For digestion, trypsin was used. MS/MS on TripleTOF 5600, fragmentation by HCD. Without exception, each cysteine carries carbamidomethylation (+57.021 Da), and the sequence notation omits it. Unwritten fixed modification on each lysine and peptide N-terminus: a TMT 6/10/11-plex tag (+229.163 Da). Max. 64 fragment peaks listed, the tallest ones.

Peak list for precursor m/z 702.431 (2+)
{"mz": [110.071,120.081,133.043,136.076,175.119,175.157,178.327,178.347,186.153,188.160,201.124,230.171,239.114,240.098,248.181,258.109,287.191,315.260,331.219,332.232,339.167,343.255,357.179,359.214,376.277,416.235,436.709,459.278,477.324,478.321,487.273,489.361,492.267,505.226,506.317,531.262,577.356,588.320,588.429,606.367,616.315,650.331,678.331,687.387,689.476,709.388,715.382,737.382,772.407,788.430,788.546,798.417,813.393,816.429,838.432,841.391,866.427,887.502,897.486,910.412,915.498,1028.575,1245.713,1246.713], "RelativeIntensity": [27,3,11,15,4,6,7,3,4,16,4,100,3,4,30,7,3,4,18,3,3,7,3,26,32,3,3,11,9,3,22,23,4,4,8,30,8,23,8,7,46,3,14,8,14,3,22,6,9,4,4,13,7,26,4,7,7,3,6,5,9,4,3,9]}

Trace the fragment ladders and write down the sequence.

The precursor, m/z 702.431 with charge state 2+, has neutral mass 1402.847 Da.

Here is the y series, read from the C-terminus and starting from water plus a proton (19.018):
y1 376.277: +357.259 = K(+229.16)
y2 489.361: +113.084 = L/I
y3 588.429: +99.068 = V
y4 689.476: +101.047 = T
y5 788.546: +99.070 = V
Taking the last y ion from MH+ leaves 615.31 = a gap, left open

b ions in order from the N-terminus, measured from a proton (1.007):
b1 359.214: +358.207 = E with the terminal +229.16
b2 487.273: +128.059 = Q
b3 616.315: +129.042 = E
b4 715.382: +99.067 = V
b5 816.429: +101.047 = T
b6 915.498: +99.069 = V
b7 1028.575: +113.077 = L/I
From the last b ion to the whole peptide (MH+ - H2O): 357.27 = K(+229.16)

The spectrum matches EQEVTVLK, whose calculated mass is 1402.844 Da. Telling L from I takes more than these masses.

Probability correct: 99%
Fragment assignments: 376.28 is y1, 489.36 is y2, 588.43 is y3, 689.48 is y4, 788.55 is y5, 359.21 is b1, 487.27 is b2, 616.32 is b3, 715.38 is b4, 816.43 is b5, 915.50 is b6, 1028.58 is b7, 798.42 is b5-H2O, 897.49 is b6-H2O, 331.22 is a1, 459.28 is a2, 588.32 is a3, 687.39 is a4, 887.50 is a6, 201.12 is internal-VT, 240.10 is internal-QE-H2O, 258.11 is internal-QE, 339.17 is internal-QEV-H2O, 357.18 is internal-QEV, 230.17 is intact tag
Likely also present: GEDFYCVTCHETK/3 at m/z 702.00, with 416.24 is b2, 477.32 is y2, 531.26 is b3, 606.37 is y3, 678.33 is b4, 841.39 is b5